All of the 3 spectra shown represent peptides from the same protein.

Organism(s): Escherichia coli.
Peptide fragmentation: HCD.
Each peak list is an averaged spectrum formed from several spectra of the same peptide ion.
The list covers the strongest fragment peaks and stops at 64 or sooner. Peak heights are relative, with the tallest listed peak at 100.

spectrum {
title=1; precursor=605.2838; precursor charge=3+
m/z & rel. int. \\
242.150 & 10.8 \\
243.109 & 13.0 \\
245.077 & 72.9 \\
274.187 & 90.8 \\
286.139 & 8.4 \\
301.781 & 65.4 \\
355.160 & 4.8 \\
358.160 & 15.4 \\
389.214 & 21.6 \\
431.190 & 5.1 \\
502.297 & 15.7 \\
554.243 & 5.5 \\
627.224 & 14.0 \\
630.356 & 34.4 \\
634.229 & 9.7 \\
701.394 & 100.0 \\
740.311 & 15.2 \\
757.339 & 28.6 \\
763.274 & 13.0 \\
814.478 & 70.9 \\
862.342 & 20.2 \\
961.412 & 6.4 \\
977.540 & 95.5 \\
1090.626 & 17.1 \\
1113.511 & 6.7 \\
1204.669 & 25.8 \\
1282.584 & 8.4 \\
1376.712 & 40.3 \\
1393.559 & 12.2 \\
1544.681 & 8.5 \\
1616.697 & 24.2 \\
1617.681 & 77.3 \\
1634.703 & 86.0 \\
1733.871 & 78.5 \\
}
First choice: DELGDNLY[+79.9663]IAQLDVR 0.99
Ions assigned: y2 (274.187), y3 (389.214), y4 (502.297), y5 (630.356), y6 (701.394), y7 (814.478), b2 (245.077), b3 (358.160), b7 (757.339), b6-NH3 (627.224), b7-NH3 (740.311), internal QL (242.150), internal LGD (286.139)

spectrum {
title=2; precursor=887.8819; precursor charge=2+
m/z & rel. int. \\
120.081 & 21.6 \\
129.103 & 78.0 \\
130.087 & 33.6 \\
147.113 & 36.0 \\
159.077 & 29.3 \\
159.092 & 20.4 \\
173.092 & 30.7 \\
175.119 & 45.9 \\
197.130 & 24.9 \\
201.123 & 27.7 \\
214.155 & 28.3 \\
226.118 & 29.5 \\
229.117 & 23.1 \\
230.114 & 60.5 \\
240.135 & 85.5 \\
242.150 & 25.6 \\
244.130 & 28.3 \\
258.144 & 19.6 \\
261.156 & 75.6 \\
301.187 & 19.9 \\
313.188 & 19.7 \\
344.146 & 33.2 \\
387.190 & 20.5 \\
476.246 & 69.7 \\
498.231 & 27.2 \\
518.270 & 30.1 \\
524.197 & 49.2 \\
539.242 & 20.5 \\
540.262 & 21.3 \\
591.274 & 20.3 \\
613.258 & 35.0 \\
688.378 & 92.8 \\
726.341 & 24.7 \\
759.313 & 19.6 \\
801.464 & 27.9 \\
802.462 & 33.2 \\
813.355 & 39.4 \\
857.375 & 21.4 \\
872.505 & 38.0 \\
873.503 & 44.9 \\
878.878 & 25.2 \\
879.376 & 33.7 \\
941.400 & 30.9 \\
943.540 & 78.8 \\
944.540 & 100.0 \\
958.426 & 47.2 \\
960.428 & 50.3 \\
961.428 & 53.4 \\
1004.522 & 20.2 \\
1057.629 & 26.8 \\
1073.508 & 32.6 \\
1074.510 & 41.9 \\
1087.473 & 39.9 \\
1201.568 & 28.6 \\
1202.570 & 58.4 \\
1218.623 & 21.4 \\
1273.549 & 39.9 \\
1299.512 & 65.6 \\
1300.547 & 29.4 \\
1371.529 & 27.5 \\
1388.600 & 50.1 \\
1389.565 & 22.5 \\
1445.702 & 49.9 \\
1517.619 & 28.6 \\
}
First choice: ASVEDWETMIDTNNK, carrying a sodium ion in place of a proton (+21.982 Da) at an undetermined site 0.99
Ions assigned: y1 (147.113), y2 (261.156), y4 (476.246), y5 (613.258), y6 (726.341), y7 (857.375), y8 (958.426), y9 (1087.473), y10 (1273.549), y12 (1517.619), y12^2 (759.313), b2 (159.077), b3 (258.144), b4 (387.190), b11 (1299.512), y1-H2O (129.103), y1-NH3 (130.087), y2-NH3 (244.130), y8-NH3 (941.400), b3-H2O (240.135), precursor-H2O^2 (878.878), precursor-NH3^2 (879.376), internal VED (344.146), imm(W) (159.092)

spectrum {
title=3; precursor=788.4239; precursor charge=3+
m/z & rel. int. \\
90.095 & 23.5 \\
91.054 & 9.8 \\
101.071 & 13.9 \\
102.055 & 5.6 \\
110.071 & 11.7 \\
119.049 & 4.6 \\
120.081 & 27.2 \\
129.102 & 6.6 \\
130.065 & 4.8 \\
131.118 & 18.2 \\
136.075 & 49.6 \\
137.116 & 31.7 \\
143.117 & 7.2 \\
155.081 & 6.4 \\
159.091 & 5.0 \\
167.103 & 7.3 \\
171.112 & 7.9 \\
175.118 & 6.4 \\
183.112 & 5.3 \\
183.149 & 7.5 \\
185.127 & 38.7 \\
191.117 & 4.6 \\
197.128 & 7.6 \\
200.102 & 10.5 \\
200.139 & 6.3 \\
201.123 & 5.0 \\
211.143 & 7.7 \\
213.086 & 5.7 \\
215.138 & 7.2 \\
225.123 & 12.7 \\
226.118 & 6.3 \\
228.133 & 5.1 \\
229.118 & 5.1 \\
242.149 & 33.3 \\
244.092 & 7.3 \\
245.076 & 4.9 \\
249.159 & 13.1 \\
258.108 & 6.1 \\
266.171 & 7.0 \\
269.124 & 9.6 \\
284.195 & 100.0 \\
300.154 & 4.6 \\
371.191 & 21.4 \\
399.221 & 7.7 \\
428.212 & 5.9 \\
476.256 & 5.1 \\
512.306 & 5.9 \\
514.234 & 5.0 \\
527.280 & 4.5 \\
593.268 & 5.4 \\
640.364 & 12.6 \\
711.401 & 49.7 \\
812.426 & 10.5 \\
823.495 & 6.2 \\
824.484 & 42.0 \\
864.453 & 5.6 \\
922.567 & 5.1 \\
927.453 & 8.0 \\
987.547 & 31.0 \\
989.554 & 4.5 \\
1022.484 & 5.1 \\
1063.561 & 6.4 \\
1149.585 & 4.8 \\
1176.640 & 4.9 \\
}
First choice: LQELK[+8.0142]DELGDNLYIAQLDVR[+10.0083] 0.99
Ions assigned: y1 (185.127), y2 (284.195), y3 (399.221), y4 (512.306), y5 (640.364), y6 (711.401), y7 (824.484), y8 (987.547), b2 (242.149), b3 (371.191), b7 (864.453), b10 (1149.585), b2-NH3 (225.123), internal LG-CO (143.117), internal LG (171.112), internal AQ (200.102), internal NL-CO (200.139), internal LD-CO (201.123), internal NL (228.133), internal LD (229.118), internal DE (245.076), internal QE (258.108), internal ELG (300.154), internal AQLD (428.212), internal YIAQ (476.256), imm(Q) (101.071), imm(E) (102.055), imm(Y) (136.075)

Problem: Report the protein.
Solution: NADP-dependent 3-hydroxy acid dehydrogenase YdfG (ydfG, P39831).

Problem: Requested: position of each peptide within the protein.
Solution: LQELKDELGDNLYIAQLDVR (37-56), DELGDNLYIAQLDVR (42-56), ASVEDWETMIDTNNK (94-108).

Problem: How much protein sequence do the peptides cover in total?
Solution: Coverage = 35/248 residues = 14%.